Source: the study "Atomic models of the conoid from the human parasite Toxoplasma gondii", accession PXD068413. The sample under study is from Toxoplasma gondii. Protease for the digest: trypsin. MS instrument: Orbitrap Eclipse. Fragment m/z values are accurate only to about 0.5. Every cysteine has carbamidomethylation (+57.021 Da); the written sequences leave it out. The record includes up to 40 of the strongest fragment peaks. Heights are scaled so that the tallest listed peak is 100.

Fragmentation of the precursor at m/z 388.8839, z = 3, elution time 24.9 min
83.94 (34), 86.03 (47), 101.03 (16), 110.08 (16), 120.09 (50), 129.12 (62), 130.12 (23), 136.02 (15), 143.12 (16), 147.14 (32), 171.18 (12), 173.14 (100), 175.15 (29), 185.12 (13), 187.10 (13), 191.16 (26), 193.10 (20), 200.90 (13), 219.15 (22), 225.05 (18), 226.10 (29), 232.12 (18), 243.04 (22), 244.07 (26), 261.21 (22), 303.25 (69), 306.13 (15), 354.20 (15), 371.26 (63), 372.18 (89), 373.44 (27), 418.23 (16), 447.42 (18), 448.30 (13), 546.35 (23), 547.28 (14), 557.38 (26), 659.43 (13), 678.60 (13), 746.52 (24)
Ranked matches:
  TVAFSIKDQR, 99%
Modified residues: none
Formula: C51H85N15O16
Mass error: -0.0 ppm
Share of listed intensity explained: 34%
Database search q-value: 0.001
Organism: Toxoplasma gondii
Observed mass: 1163.630 Da
Residues the ladder does not order: T1-A3
Matched peaks: 175.15: y1, 303.25: y2, 418.23: y3, 546.35: y4, 659.43: y5, 746.52: y6, 447.42: y7 2+, 173.14: a2, 86.03: Imm-L/I, 120.09: Imm-F